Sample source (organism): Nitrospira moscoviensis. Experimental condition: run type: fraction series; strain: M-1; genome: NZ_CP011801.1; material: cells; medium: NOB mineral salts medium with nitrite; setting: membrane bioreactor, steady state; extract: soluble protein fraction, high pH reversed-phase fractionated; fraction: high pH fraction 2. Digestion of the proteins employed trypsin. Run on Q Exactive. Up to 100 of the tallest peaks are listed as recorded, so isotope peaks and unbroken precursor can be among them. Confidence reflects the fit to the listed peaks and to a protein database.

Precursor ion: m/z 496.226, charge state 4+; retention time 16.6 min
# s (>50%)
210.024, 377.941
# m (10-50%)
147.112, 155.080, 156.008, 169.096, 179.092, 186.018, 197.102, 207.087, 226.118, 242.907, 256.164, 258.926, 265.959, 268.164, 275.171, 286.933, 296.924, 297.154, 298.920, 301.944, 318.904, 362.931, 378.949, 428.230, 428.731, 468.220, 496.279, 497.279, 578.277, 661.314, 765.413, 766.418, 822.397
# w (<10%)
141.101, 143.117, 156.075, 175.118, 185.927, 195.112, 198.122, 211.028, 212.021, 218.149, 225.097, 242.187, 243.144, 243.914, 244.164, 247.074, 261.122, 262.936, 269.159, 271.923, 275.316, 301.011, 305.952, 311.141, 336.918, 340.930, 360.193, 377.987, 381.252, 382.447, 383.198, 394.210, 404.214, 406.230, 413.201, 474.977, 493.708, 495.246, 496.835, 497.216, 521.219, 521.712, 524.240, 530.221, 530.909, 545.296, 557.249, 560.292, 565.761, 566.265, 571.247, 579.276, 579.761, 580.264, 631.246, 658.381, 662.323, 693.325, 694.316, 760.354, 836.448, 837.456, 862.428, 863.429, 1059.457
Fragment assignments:
147.112 → y1 +K
218.149 → y2 +A
275.171 → y3 +G
404.214 → y4 +E
578.277 → y6 +SS
822.397 → y15^2
631.246 → b6
311.141 → b9^3 +KDG
1059.457 → b10 +Q
530.221 → b10^2
579.761 → b11^2 +V
661.314 → y7-CH4SO
521.219 → b10-H2O^2
521.712 → b10-NH3^2
571.247 → b11-NH3^2
579.276 → y6 13C
580.264 → b11^2 13C
662.323 → y7-CH4SO 13C
Suggested sequence: GGSHYEKDGQVVM[+15.9949]SSEGAK
Estimated probability: 90%
Elemental formula: C81H128N24O32S
Calculated monoisotopic mass: 1980.8847 Da
Intensity explained: 12%
Source protein: Lipoprotein (NITMOv2_1899, A0A0K2GBS1)
Species: Nitrospira moscoviensis
Observed mass: 1980.875 Da